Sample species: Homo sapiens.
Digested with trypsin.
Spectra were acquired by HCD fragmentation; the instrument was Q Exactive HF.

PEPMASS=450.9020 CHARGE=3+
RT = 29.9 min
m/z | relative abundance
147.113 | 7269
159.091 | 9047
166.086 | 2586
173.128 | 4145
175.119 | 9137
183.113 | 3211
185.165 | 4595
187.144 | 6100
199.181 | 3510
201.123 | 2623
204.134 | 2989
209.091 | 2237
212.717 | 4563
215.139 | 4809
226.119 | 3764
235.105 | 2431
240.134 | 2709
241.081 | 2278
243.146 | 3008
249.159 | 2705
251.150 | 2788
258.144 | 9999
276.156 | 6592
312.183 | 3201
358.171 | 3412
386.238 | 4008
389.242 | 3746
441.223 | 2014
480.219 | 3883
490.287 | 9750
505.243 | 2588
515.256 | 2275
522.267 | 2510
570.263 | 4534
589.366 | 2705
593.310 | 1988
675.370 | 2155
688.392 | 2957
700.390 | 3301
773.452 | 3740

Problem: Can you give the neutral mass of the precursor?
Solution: 1349.684 Da, i.e. (m/z − 1.00728) × 3.

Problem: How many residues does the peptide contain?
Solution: 11 residues in total.

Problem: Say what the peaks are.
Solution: y1 at 147.113 | y2 at 276.156 | y3 at 389.242 | y4 at 490.287 | y5 at 589.366 | b2 at 243.146 | b3 at 358.171 | b4 at 505.243 | y2-H2O at 258.144 | y6-H2O at 700.390 | b2-NH3 at 226.119

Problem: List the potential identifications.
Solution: {"NKDFQEVTLEK": "99%"}

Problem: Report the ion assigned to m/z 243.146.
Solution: mz=243.146; ion=b2; description=the first 2 residues (NK), charge 1+